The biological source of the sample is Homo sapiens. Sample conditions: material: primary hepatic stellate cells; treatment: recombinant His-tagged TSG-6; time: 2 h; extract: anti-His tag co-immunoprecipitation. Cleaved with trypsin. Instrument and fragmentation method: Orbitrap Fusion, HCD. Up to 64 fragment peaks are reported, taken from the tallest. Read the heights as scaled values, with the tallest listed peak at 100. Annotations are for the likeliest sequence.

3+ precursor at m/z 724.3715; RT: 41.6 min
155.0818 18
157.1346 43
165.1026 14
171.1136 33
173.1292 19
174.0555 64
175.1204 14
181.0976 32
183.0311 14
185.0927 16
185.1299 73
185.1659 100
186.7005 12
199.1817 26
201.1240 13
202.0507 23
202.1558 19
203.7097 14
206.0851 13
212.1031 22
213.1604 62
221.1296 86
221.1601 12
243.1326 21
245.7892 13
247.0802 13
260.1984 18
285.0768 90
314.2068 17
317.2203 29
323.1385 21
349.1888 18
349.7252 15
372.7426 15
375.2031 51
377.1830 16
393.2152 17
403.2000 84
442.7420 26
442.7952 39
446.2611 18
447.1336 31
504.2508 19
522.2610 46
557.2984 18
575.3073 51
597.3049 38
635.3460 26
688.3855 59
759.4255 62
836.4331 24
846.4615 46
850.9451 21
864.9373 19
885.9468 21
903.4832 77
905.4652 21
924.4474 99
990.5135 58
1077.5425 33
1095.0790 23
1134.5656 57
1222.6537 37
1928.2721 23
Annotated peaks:
| m/z | ion |
|---|---|
| 157.1346 | a2 |
| 171.1136 | int(LG) |
| 185.1299 | b2 |
| 243.1326 | int(EL) |
| 260.1984 | y2 |
| 317.2203 | y3 |
| 375.2031 | a3 |
| 393.2152 | int(PPPT) |
| 403.2000 | b3 |
| 446.2611 | y4 |
| 522.2610 | int(PPPTE) |
| 557.2984 | y5-H2O |
| 575.3073 | y5 |
| 597.3049 | b5 |
| 635.3460 | int(PPPTEL) |
| 688.3855 | y6 |
| 759.4255 | y7 |
| 836.4331 | y17(2+) |
| 846.4615 | y8 |
| 903.4832 | y9 |
| 924.4474 | b8 |
| 990.5135 | y10 |
| 1077.5425 | y11 |
| 1134.5656 | y12 |
ID: IAW(+31.99)PPPTELGSSGSALEEGIK [very likely]
Chemical formula: C96H151N23O34
Calculated mass: 2170.0794 Da
Precursor error: +6.1 ppm
Matched intensity: 50%
Cleavages seen: 16 of 20
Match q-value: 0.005
Precursor neutral mass: 2170.093 Da
Stretches of unproven order: I1-A2, P6-E8, I20-K21